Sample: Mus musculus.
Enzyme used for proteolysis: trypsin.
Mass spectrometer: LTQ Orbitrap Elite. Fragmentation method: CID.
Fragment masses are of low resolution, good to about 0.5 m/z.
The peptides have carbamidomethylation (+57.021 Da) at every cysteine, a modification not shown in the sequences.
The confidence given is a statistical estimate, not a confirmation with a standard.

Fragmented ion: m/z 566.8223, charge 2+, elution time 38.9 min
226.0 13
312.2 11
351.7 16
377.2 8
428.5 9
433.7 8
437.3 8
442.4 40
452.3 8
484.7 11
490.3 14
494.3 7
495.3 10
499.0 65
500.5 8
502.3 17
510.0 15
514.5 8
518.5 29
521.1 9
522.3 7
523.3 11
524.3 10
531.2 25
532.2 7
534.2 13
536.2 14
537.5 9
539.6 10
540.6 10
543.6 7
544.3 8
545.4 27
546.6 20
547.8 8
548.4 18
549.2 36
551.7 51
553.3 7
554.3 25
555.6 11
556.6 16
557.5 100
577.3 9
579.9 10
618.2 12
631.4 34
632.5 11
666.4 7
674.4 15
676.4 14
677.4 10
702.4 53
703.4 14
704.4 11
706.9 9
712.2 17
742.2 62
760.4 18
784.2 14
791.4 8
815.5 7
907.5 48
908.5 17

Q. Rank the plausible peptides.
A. PKFEEILTR (high)

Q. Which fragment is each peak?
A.
* 631.4 = y5
* 760.4 = y6
* 907.5 = y7
* 518.5 = y8(2+)
* 226.0 = b2
* 502.3 = y4 or b4
* 557.5 = parent-18(2+)
* 632.5 = y5 iso1
* 908.5 = y7 iso1

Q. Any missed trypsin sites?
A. After K2; 1 in total.